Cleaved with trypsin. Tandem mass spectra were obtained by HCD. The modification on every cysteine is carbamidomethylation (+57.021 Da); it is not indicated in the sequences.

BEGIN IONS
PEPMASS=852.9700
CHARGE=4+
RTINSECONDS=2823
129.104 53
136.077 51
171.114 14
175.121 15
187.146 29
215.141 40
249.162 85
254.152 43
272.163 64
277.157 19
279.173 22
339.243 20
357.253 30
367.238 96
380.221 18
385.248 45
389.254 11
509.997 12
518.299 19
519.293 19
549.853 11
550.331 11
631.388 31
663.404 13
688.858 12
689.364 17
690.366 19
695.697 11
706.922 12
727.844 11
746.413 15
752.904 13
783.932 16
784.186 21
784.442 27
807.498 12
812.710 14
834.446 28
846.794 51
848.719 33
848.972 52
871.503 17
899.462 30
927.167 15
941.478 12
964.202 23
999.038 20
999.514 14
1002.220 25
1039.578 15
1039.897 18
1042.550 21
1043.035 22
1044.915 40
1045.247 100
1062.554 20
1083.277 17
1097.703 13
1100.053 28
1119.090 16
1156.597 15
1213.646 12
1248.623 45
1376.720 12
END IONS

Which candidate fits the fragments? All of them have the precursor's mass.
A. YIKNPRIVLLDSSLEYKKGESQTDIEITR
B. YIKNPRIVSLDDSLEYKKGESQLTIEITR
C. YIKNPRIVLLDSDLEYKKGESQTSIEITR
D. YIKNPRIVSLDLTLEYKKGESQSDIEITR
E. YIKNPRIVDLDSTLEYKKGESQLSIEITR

A, namely YIKNPRIVLLDSSLEYKKGESQTDIEITR. The b and y ions that match come to 23 for A, 10 for B, 15 for C, 12 for D and 10 for E.

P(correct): 0.99
Annotated peaks: 175.121: y1, 389.254: y3, 518.299: y4, 631.388: y5, 746.413: y6, 1062.554: y9, 1248.623: y11, 1376.720: y12, 688.858: y12^2+, 752.904: y13^2+, 834.446: y14^2+, 999.038: y17^2+, 1042.550: y18^2+, 1100.053: y19^2+, 1156.597: y20^2+, 964.202: y25^3+, 1002.220: y26^3+, 1044.915: y27^3+, 783.932: y27^4+, 277.157: b2, 519.293: b4, 1097.703: b9, 663.404: b11^2+, 706.922: b12^2+, 871.503: b15^2+, 1045.247: b27^3+, 249.162: a2, 848.719: precursor-NH3^4+, 187.146: IT-CO internal, 215.141: IT internal, 136.077: imm Y, 689.364: y12^2+ M+1, 784.186: y27^4+ M+1, 784.442: y27^4+ M+2, 848.972: precursor-NH3^4+ M+1